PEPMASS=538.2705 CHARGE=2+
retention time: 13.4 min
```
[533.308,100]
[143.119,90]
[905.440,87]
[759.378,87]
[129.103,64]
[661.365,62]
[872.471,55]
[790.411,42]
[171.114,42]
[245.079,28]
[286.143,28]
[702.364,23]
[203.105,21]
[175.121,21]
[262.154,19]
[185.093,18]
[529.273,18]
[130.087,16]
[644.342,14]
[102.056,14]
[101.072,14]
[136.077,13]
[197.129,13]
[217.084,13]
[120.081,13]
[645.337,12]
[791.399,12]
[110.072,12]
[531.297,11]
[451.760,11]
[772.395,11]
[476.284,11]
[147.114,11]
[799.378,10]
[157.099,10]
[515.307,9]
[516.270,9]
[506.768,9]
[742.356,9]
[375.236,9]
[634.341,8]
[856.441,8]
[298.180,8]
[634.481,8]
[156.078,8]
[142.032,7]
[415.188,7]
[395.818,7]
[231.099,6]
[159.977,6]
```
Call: GLDEQGTLSR
Reliability: 0.90
Lower-ranked matches: none
Formula: C43H74N14O18; Calculated mass: 1074.5306 Da; Mass error: -3.8 ppm; Matched intensity: 56%; Bonds covered: 8 of 9; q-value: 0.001; From protein: 16S rRNA (cytosine(967)-C(5))-methyltransferase (SAMN02745219_00466, A0A1M6BPI7); Specificity: one end was not made by the enzyme
Peak identities:
533.308 → y5
143.119 → a2
905.440 → y8
661.365 → y6
790.411 → y7
171.114 → b2
245.079 → internal DE
286.143 → b3
175.121 → y1
262.154 → y2
529.273 → precursor-H2O^2
644.342 → y6-NH3
102.056 → E immonium
101.072 → Q immonium
217.084 → internal DE-CO
772.395 → y7-H2O
476.284 → y4
515.307 → y5-H2O
375.236 → y3
415.188 → b4

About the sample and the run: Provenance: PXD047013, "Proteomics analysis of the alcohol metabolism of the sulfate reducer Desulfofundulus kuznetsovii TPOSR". This sample is of Desulfofundulus sp. TPOSR origin. Conditions of this sample: strain: TPOSR (DSM 110707); genome: GCF_011393055.1; material: cells; time: mid-exponential phase. The protease here was trypsin. Instrument used: Orbitrap Exploris 480. Fragmentation used: HCD.